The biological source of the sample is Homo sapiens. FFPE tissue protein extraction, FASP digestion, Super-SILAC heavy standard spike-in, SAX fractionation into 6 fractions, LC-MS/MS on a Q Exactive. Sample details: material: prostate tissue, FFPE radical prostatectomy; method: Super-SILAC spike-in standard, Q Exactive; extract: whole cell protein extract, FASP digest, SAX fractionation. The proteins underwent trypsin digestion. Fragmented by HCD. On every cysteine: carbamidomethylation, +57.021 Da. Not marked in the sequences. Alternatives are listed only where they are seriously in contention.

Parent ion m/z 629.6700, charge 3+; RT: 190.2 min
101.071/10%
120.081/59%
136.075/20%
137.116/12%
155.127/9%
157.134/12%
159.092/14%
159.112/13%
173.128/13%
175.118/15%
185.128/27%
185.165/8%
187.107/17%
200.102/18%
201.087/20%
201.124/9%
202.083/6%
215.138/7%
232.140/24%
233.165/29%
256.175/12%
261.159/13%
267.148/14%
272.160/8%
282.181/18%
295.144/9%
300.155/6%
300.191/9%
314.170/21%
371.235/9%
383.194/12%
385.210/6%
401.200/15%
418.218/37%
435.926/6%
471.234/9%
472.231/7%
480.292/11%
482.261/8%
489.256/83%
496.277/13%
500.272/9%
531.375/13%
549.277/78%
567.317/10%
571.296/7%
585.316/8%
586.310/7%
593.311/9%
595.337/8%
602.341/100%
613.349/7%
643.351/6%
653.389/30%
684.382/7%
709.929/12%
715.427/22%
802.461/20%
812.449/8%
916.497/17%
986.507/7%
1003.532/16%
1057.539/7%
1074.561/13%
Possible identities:
1. VSIAELAQASNSLIAWGR via the M+1 peak, probability 65%
2. VSIAELAQ(+0.98)ASNSLIAWGR, probability 25%
The 1 Da shift has two readings: isotope or deamidation.
Taxon: Homo sapiens; Measured neutral mass: 1885.988 Da (M+1 peak)
Labelled peaks for the leading candidate: {"y1": 175.118, "y2": 232.140, "y3": 418.218, "y4": 489.256, "y5": 602.341, "y6": 715.427, "y7": 802.461, "y8": 916.497, "y9": 1003.532, "y10": 1074.561, "b2": 187.107, "b3": 300.191, "b5": 500.272, "b6": 613.349, "b8": 812.449, "y4-NH3": 472.231, "y5-NH3": 585.316, "y9-NH3": 986.507, "y10-NH3": 1057.539, "b3-H2O": 282.181, "b5-H2O": 482.261, "b6-H2O": 595.337, "a2": 159.112, "int(IA-CO)": 157.134, "int(SI-CO)": 173.128, "int(IA)": 185.128, "int(AQ)": 200.102, "int(AE)": 201.087, "int(SI)": 201.124, "int(SN)": 202.083, "int(SIA)": 272.160, "int(IAE)": 314.170, "int(AELA)": 385.210, "int(SIAE)": 401.200, "imm. Q": 101.071, "imm. W": 159.092}